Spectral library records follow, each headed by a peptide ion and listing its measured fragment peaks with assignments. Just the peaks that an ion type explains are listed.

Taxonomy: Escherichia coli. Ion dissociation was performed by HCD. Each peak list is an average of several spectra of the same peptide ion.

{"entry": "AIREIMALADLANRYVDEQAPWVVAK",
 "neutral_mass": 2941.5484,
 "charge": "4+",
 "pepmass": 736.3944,
 "mz_array": [217.083, 218.152, 245.078, 256.145, 284.141, 317.220, 350.215, 383.210, 393.223, 416.289, 449.766, 482.279, 542.798, 583.361, 602.372, 699.424, 757.445, 769.931, 770.454, 785.438, 837.942, 851.464, 873.457, 898.523, 900.997, 930.001, 958.514, 969.563, 987.515, 1023.033, 1027.558, 1084.588, 1087.061, 1122.587, 1142.589],
 "intensity_array": [11, 22, 14, 12, 27, 24, 31, 29, 13, 16, 12, 14, 11, 12, 10, 90, 14, 19, 43, 100, 18, 20, 34, 44, 29, 15, 46, 10, 32, 52, 11, 60, 18, 19, 13],
 "annotation": ["DE-CO internal", "y2", "DE internal", "PW-CO internal", "PW internal", "y3", "y6²⁺", "PWV internal", "b7²⁺", "y4", "b8²⁺", "PWVV internal", "b10²⁺", "b5", "y5", "y6", "a7", "b14²⁺", "y7", "b7", "y14²⁺", "b15²⁺", "y15²⁺", "b8", "b16²⁺", "y16²⁺", "b17²⁺", "b9", "y17²⁺", "b18²⁺", "y9", "b10", "b19²⁺", "b20²⁺", "y10"]}
Match confidence: almost certain, 99%

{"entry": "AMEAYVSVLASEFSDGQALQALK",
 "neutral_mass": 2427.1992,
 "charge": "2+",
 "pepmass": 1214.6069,
 "mz_array": [120.081, 129.103, 130.086, 136.076, 147.112, 175.090, 201.087, 203.085, 260.198, 261.090, 263.140, 331.234, 332.127, 334.175, 403.161, 435.184, 442.267, 459.292, 463.216, 538.232, 566.227, 572.375, 637.299, 643.416, 665.294, 734.317, 752.330, 828.495, 833.389, 943.524, 964.478, 1030.554, 1177.621, 1306.662, 1393.700, 1464.736, 1577.819, 1676.882, 1763.928],
 "intensity_array": [16, 18, 17, 22, 37, 30, 20, 48, 20, 22, 18, 50, 94, 17, 74, 25, 24, 65, 15, 35, 59, 54, 19, 51, 39, 74, 24, 93, 34, 36, 15, 66, 84, 42, 100, 94, 85, 18, 39],
 "annotation": ["immonium F", "y1-H2O", "y1-NH3", "immonium Y", "y1", "a2", "EA internal", "b2", "y2", "ME internal", "YV internal", "y3", "b3", "AYV internal", "b4", "ASEF internal", "y4-NH3", "y4", "EAYV internal", "a5", "b5", "y5", "a6", "y6", "b6", "b7-H2O", "b7", "y8", "b8-H2O", "y9", "b9", "y10", "y11", "y12", "y13", "y14", "y15", "y16", "y17"]}
Match confidence: almost certain, 99%